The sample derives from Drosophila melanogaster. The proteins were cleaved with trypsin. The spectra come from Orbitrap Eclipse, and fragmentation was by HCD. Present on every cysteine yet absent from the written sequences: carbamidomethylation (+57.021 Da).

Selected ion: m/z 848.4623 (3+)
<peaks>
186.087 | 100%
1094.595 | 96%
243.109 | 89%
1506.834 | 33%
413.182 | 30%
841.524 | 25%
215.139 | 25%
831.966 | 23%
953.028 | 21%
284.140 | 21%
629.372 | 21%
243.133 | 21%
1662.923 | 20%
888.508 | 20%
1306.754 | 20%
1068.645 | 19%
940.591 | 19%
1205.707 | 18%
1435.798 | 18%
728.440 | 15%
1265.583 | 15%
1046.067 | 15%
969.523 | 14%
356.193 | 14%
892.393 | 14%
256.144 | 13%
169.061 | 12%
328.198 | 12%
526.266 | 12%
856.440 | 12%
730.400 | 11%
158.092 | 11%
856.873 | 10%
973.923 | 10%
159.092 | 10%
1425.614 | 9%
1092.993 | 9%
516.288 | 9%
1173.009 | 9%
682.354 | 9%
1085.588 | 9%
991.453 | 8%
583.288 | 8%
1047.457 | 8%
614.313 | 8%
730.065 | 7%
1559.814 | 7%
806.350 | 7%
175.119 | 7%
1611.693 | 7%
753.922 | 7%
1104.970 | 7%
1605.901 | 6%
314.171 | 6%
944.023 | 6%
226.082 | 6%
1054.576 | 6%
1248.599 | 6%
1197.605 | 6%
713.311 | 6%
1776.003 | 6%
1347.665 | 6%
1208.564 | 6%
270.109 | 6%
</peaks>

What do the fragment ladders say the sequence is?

Taking the precursor at m/z 848.4623 with its charge of 3+, we get a neutral mass of 2542.365 Da.

y ladder (C-terminus first), start = water + proton (19.018):
y1 175.119: +156.101 = R
y ion 516.288: +341.169 = a gap that this step does not resolve
y ion 629.372: +113.084 = L/I
y ion 728.440: +99.068 = V
y ion 841.524: +113.084 = L/I
y ion 940.591: +99.067 = V
y ion 1068.645: +128.054 = Q
y ion 1205.707: +137.062 = H
y ion 1306.754: +101.047 = T
y ion 1435.798: +129.044 = E
y ion 1506.834: +71.036 = A
y ion 1605.901: +99.067 = V
y ion 1662.923: +57.022 = G
y ion 1776.003: +113.080 = L/I
Remainder from the last y ion to MH+: 767.37 = a gap that this step does not resolve

b-ion ladder, read starting at the N-terminus, from a single proton (1.007):
b2 186.087: +185.080 = a gap that could be A + N, or G + Q
b3 243.109: +57.022 = G
b4 356.193: +113.084 = L/I

b 356.193 plus y 1776.003 differs from the neutral mass plus two protons by 412.18 = a gap that this step does not resolve

What the steps support is <185.080>GL<412.18>LGVAETHQVLVL<341.169>R; they leave the rest open. L = Leu or Ile.

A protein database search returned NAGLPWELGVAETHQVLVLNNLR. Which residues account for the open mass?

The gap of 185.080 is NA, calculated 185.080.
The gap of 412.18 is PWE, calculated 412.175.
The gap of 341.169 is NNL, calculated 341.170.
Calculated mass 2542.366 Da; observed 2542.365 Da.

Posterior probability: 99%
Peak assignments: 186.087: b2; 1094.595: y19++; 243.109: b3; 1506.834: y13; 413.182: internal PWE; 841.524: y7; 831.966: y15++; 953.028: y17++; 284.140: internal PW; 629.372: y5; 1662.923: y15; 888.508: y16++; 1306.754: y11; 1068.645: y9; 940.591: y8; 1205.707: y10; 1435.798: y12; 728.440: y6; 1046.067: y18++; 356.193: b4; 256.144: internal PW-CO; 169.061: b2-NH3; 328.198: a4; 526.266: internal LPWE; 158.092: a2; 159.092: immonium W; 516.288: y4; 682.354: internal PWELGV; 1085.588: y19-H2O++; 583.288: internal PWELG; 175.119: y1; 753.922: y13++; 1605.901: y14; 944.023: y17-H2O++; 226.082: b3-NH3; 1776.003: y16
Likely interfering peptide: IEAADDKLIVLDFYATWCGPCKEMESTVK, charge 4, m/z 848.16; its peaks: 243.133: b2; 314.171: b3; 856.440: b8; 969.523: b9; 1208.564: y10; 1265.583: y11; 1425.614: y12; 1611.693: y13